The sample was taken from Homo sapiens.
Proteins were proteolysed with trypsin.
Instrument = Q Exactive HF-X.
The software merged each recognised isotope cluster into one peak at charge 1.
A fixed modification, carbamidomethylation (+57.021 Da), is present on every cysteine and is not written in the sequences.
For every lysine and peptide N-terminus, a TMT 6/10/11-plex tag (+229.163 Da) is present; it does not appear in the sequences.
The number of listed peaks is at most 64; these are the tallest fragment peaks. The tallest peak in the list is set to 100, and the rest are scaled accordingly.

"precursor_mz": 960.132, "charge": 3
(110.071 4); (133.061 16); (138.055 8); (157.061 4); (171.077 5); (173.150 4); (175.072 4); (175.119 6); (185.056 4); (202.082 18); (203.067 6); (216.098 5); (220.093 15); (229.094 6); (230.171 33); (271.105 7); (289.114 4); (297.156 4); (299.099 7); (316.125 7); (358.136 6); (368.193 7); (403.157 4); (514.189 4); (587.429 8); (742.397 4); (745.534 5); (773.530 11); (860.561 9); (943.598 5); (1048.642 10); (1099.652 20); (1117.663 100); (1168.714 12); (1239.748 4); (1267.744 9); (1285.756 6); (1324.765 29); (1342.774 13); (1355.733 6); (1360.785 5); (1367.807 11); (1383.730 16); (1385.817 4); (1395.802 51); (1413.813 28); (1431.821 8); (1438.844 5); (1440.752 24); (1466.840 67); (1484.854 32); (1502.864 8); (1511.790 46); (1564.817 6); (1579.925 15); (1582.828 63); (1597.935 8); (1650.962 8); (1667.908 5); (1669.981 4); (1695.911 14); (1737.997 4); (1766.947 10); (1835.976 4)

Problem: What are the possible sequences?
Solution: KSVSTSS(ph)PAGAAIASTSGASNNSSSN
Match confidence: 98%

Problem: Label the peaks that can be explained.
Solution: {"133.061": "y1", "157.061": "int(SS-H2O)", "175.072": "int(SS)", "202.082": "y2-H2O", "203.067": "y2-NH3", "216.098": "int(SGA)", "220.093": "y2", "229.094": "int(NN)", "230.171": "whole tag", "289.114": "y3-H2O", "297.156": "int(PAGA)", "316.125": "int(SNN)", "368.193": "int(PAGAA)", "403.157": "int(SNNS)", "587.429": "b1", "745.534": "a3", "773.530": "b3", "860.561": "b4", "943.598": "b5-H2O", "1048.642": "b6", "1117.663": "b7-H3PO4", "1285.756": "b9-H3PO4", "1342.774": "b10-H3PO4", "1355.733": "a9", "1383.730": "b9", "1413.813": "b11-H3PO4", "1440.752": "b10", "1484.854": "b12-H3PO4", "1511.790": "b11", "1564.817": "b12-H2O", "1582.828": "b12", "1597.935": "b13-H3PO4", "1667.908": "a13", "1695.911": "b13", "1766.947": "b14", "1835.976": "b15-H2O"}

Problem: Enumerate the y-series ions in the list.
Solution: y1 and y2.

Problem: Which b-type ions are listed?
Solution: b1, b3, b4, b6, b9, b10, b11, b12, b13 and b14.

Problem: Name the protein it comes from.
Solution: Serine/threonine-protein kinase tousled-like 2 (TLK2, Q86UE8), residues 747 to 772.